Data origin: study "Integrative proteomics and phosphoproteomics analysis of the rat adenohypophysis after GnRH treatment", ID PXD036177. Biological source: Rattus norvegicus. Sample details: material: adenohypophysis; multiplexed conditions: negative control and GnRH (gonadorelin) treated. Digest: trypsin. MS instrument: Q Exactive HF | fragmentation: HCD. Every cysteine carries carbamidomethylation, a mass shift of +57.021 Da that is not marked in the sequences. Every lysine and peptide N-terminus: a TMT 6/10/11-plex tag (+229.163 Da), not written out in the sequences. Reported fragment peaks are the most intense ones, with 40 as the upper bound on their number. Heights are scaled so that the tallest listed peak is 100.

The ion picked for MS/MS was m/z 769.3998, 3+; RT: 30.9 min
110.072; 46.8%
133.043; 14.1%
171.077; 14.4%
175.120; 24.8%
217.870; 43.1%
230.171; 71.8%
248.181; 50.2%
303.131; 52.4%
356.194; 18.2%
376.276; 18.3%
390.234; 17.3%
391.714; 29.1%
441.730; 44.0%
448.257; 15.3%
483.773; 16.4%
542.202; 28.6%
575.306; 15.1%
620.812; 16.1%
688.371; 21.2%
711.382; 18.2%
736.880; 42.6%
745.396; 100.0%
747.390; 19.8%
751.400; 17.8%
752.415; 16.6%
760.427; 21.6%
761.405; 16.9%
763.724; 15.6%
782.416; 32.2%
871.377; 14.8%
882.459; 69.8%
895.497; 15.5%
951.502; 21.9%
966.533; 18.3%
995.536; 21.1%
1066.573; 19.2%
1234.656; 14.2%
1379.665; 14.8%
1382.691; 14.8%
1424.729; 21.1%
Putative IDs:
1. HCALALANCALHGGQTVQR - 99%
Modified residues: only the fixed ones; Formula: C93[13C]4H161N32[15N]O28S2; Calculated mass: 2305.1735 Da; Precursor error: +1.8 ppm; Cleavages seen: 10 of 18; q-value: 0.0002; Protein match: NAD(+) hydrolase SARM1 (Sarm1, D3ZUM2); Location: 225-243; Protein's organism: Rattus norvegicus
Explained peaks: y1 (175.120) | y6 (688.371) | y7 (745.396) | y8 (882.459) | y8++ (441.730) | y9 (995.536) | y10 (1066.573) | b4 (711.382) | b4++ (356.194) | b5 (782.416) | b5++ (391.714) | b6 (895.497) | b6++ (448.257) | b7 (966.533) | b7++ (483.773) | b9++ (620.812) | b11 (1424.729) | prec-NH3+++ (763.724) | immonium H (110.072) | immonium C(cam) (133.043) | whole tag (230.171)